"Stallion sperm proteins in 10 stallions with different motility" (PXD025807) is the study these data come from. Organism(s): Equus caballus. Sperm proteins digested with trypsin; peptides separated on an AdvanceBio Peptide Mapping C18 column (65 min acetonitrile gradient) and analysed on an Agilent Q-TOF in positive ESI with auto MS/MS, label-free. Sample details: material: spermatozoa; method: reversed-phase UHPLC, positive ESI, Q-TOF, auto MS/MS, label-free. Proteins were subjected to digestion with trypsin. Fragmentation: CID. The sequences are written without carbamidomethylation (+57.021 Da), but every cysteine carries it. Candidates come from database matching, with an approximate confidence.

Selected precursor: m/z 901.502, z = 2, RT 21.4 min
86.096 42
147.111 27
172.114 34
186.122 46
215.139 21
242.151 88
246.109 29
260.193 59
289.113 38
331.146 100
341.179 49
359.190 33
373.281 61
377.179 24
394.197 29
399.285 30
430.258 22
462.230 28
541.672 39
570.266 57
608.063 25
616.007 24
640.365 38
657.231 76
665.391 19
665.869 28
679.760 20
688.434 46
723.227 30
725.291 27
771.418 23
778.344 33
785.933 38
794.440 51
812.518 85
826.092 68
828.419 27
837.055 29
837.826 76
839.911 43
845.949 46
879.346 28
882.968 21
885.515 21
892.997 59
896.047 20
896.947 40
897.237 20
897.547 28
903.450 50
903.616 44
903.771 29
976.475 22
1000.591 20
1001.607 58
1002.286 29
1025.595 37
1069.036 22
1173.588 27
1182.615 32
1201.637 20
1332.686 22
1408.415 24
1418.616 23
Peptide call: LTGSLSGWTSPKDVILK [99%]
Intensity explained: 26% | Bond coverage: 9 of 16 | Protein's organism: Equus caballus | Stretches of unproven order: L1-T2, G3-S4, S6-W8, P11-V14
Marked peaks:
86.096 42 immonium L/I
147.111 27 y1
172.114 34 n/a
186.122 46 n/a
215.139 21 b2
242.151 88 n/a
246.109 29 n/a
260.193 59 y2
289.113 38 n/a
331.146 100 n/a
341.179 49 b4-H2O
359.190 33 b4
373.281 61 y3
377.179 24 n/a
394.197 29 n/a
399.285 30 n/a
430.258 22 n/a
462.230 28 n/a
541.672 39 n/a
570.266 57 n/a
608.063 25 n/a
616.007 24 n/a
640.365 38 n/a
657.231 76 n/a
665.391 19 n/a
665.869 28 y12++
679.760 20 n/a
688.434 46 n/a
723.227 30 n/a
725.291 27 n/a
771.418 23 n/a
778.344 33 n/a
785.933 38 y15-NH3++
794.440 51 y15++
812.518 85 y7
826.092 68 n/a
828.419 27 n/a
837.055 29 n/a
837.826 76 n/a
839.911 43 n/a
845.949 46 n/a
879.346 28 n/a
882.968 21 n/a
885.515 21 n/a
892.997 59 precursor-NH3++
896.047 20 n/a
896.947 40 n/a
897.237 20 n/a
897.547 28 n/a
903.450 50 b9
903.616 44 n/a
903.771 29 n/a
976.475 22 n/a
1000.591 20 y9
1001.607 58 n/a
1002.286 29 n/a
1025.595 37 n/a
1069.036 22 n/a
1173.588 27 n/a
1182.615 32 n/a
1201.637 20 n/a
1332.686 22 n/a
1408.415 24 n/a
1418.616 23 n/a